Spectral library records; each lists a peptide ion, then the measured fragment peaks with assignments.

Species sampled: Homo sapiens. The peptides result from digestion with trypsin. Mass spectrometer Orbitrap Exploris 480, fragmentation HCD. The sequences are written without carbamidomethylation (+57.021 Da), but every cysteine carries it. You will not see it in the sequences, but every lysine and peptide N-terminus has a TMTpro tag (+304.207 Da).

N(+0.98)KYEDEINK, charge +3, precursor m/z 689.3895
'110.071','407'
'120.081','249'
'136.075','278' Imm-Y
'173.149','133'
'175.119','443'
'230.170','998'
'232.176','299'
'233.180','319'
'244.038','176'
'288.203','216'
'304.160','147'
'305.214','1000' tag ion
'323.224','554'
'348.220','271'
'362.236','296'
'388.288','251'
'390.303','298'
'414.241','173'
'418.297','218'
'420.241','348' b1
'451.320','642' y1
'558.829','156'
'560.372','140'
'565.362','690' y2
'570.129','163'
'572.826','320' b4^2
'590.381','148'
'617.353','187'
'630.341','967' b5^2
'632.394','349'
'657.350','323'
'661.422','249' y3-NH3
'678.445','219' y3
'694.863','389' b6^2
'807.488','452' y4
'808.425','357' b8^2
'817.431','248'
'823.966','303' y8^2
'881.476','298'
'918.996','244'
'922.515','199' y5
'946.511','344'
'953.012','424'
'953.513','810'
'955.019','556'
'955.521','781'
'976.518','144'
'1051.562','171' y6
'1096.152','134'
'1103.556','134'
'1161.810','198'
'1214.613','165' y7
'1346.688','148'
'1388.725','202' b6
'1460.728','254'
'1739.893','213'
'1743.872','204'
'1745.879','425'
'1747.895','139'
'1749.900','148'
'1751.916','174'
'1753.916','193'
'1755.913','309'
'1757.920','348'
Probability correct: 0.99

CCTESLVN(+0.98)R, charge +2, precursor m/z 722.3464
'112.087','43' Imm-R-NH3
'116.070','55'
'142.618','38'
'142.729','26'
'142.953','29'
'143.064','24'
'143.176','43'
'158.092','74' y1-NH3
'175.119','860' y1
'230.170','112'
'232.176','33'
'233.180','36'
'273.119','74' y2-NH3
'290.145','50' y2
'305.214','53' tag ion
'309.155','25'
'318.160','33'
'323.224','33'
'372.188','30' y3-NH3
'389.213','36' y3
'419.181','30'
'462.696','47'
'465.245','100' b1
'471.702','35'
'502.298','32' y4
'589.329','247' y5
'625.274','55' b2
'676.843','40'
'713.343','58' parent-H2O^2
'718.371','36' y6
'726.321','73' b3
'819.419','66' y7
'827.368','32' a4
'855.364','141' b4
'924.385','93' b5-H2O
'942.396','193' b5
'979.449','129' y8
'1027.489','38' a6
'1037.473','43' b6-H2O
'1055.480','115' b6
'1108.443','31'
'1109.440','47'
'1112.451','42'
'1114.458','64'
'1139.479','67'
'1154.551','44' b7
'1193.559','24'
'1197.570','41'
'1211.510','35'
'1212.515','40'
'1214.524','120'
'1265.529','89'
'1266.527','97'
'1268.537','75'
'1269.571','174' b8
'1270.551','107'
'1271.547','114'
'1282.552','354'
'1283.552','799'
'1286.562','672'
'1288.569','1000'
'1311.545','37'
'1313.554','54'
'1316.564','46'
Probability correct: 0.99

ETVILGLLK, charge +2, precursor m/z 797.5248
'110.071','233'
'112.076','110'
'120.081','1000'
'136.075','504'
'143.117','145'
'155.081','347'
'159.091','212'
'169.133','135'
'171.077','116'
'173.128','135'
'175.119','268'
'183.149','113'
'185.091','115'
'197.128','129'
'201.123','116'
'213.086','125'
'229.118','142'
'230.170','489'
'233.180','233'
'240.097','104'
'254.149','196'
'305.214','480' tag ion
'323.224','874'
'388.288','267'
'404.282','183'
'406.260','185' a1
'418.298','109'
'432.219','121'
'433.273','96'
'434.256','266' b1
'440.282','239'
'451.319','874' y1
'459.410','94'
'468.278','196'
'508.341','190'
'535.303','316' b2
'562.351','160'
'564.402','374' y2
'566.876','93'
'606.378','102' a3
'609.387','152'
'634.373','486' b3
'680.357','147'
'734.508','477' y4
'740.913','97'
'747.456','568' b4
'819.453','166'
'824.420','309'
'841.406','120'
'847.591','285' y5
'858.412','150'
'860.537','391' b5
'909.648','103'
'917.563','266' b6
'960.674','202' y6
'1005.529','96'
'1030.644','222' b7
'1143.731','176' b8
'1386.089','119'
'1432.902','201'
'1436.778','106'
'1436.916','288'
'1438.921','353'
'1619.393','104'
Probability correct: 0.99